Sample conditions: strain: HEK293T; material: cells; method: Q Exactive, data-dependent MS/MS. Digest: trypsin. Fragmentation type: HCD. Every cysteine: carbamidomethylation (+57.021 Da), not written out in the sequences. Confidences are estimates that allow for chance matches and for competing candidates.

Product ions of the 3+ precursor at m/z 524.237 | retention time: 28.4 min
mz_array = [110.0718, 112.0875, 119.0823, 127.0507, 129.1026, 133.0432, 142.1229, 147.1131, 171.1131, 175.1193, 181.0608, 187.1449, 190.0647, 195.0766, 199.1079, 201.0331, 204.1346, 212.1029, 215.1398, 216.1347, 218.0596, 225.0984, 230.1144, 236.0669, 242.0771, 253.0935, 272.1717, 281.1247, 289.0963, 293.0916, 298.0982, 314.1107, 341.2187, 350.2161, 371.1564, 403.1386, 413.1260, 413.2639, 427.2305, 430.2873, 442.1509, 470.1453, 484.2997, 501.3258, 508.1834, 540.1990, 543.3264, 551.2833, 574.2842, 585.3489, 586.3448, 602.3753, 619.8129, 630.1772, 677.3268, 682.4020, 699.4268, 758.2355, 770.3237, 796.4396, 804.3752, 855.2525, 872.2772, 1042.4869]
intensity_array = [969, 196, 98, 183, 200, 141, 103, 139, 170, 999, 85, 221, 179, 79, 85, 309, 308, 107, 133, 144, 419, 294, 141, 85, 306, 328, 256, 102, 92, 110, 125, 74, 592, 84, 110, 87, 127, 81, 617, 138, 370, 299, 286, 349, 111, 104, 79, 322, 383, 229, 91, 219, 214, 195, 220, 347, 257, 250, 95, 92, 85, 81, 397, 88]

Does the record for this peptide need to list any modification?
No, none.

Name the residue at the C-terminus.
Residue: arginine (R).

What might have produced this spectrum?
GCDHCQNPTAVRR - high, 99%

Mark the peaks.
110.0718 immonium H, 112.0875 immonium R-17, 133.0432 immonium C(cam), 171.1131 AV internal, 175.1193 y1, 190.0647 a2, 199.1079 PT internal, 212.1029 NP internal, 218.0596 b2, 225.0984 DH-28 internal, 253.0935 DH internal, 289.0963 CQ internal, 298.0982 HC internal, 350.2161 y6^2, 403.1386 CQN internal, 413.1260 CDH internal, 413.2639 y3-17, 430.2873 y3, 442.1509 a4, 470.1453 b4, 484.2997 y4-17, 501.3258 y4, 540.1990 HCQN internal, 551.2833 y9^2, 585.3489 y5-17, 602.3753 y5, 619.8129 y10^2, 630.1772 b5, 677.3268 y11^2, 682.4020 y6-17, 699.4268 y6, 758.2355 b6, 796.4396 y7-17, 855.2525 b7-17, 872.2772 b7

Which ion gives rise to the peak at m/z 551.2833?
m/z 551.2833: y9^2, the last 9 residues (CQNPTAVRR), charge 2+.

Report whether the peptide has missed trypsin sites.
1 in total, after R12.